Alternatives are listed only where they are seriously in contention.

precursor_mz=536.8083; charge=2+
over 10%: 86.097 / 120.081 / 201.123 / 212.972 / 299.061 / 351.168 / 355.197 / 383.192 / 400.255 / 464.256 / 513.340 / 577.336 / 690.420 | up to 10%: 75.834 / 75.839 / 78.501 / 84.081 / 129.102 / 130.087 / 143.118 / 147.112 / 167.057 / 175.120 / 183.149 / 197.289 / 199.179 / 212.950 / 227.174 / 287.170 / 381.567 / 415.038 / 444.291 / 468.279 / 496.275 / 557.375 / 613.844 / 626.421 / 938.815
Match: (pyro)-QTGLLLLGM(ox)K [secure, 99%]
Molecular formula: C48H85N11O14S
Bonds covered: 5 of 9
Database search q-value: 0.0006
Protein: Peroxisomal sarcosine oxidase (PIPOX, Q29RU9)
Species: Bos taurus
Precursor neutral mass: 1071.602 Da
Labelled peaks:
* 84.081 = K-NH3 immonium
* 86.097 = L/I immonium
* 129.102 = y1-H2O
* 130.087 = y1-NH3
* 147.112 = y1
* 199.179 = int LL-CO
* 227.174 = int LL
* 287.170 = y3-CH4SO
* 351.168 = y3
* 355.197 = a4
* 383.192 = b4
* 400.255 = y4-CH4SO
* 464.256 = y4
* 468.279 = a5
* 496.275 = b5
* 513.340 = y5-CH4SO
* 577.336 = y5
* 626.421 = y6-CH4SO
* 690.420 = y6

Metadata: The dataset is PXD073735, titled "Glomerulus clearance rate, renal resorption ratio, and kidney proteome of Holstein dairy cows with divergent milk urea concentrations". Biological source: Bos taurus. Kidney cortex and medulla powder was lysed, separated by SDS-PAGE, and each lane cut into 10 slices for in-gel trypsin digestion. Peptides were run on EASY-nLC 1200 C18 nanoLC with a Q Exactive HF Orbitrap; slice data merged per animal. The sample was digested using trypsin. The peptides were measured on Q Exactive HF.